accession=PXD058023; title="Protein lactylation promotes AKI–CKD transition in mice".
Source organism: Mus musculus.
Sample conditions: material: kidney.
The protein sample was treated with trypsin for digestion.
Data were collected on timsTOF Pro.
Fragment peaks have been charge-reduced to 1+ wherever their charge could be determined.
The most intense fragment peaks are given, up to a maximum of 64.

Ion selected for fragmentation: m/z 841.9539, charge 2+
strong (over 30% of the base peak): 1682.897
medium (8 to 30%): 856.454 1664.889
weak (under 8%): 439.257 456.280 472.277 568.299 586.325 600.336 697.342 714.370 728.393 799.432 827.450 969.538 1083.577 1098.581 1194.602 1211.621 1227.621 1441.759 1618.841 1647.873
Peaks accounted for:
y4	472.28
y5 +Q	600.34
y6 +Q	728.39
y7 +A	799.43
y8 +G	856.45
y9 +L	969.54
y10 +E	1098.58
y11 +E	1227.62
y12 +K(hib)	1441.76
b3 +QLK(hib)	456.28
b5 +EE	714.37
b6 +L	827.45
b9 +GAQ	1083.58
b10 +Q	1211.62
b3-NH3	439.26
b4-NH3	568.30
b5-NH3	697.34
b10-NH3	1194.60
p	1682.90
Sequence: QLK(hib)EELGAQQPDLK
Est. probability: 90%
Modified residues: hydroxyisobutyrylation on K3; Elemental formula: C73H123N19O26; Monoisotopic mass: 1681.8887 Da; Error: +2.7 ppm; Source protein: Sepiapterin reductase (Spr, Q64105); Position in protein: 50-63; Measured neutral mass: 1681.893 Da; Residues the ladder does not order: Q1-L2, P11-K14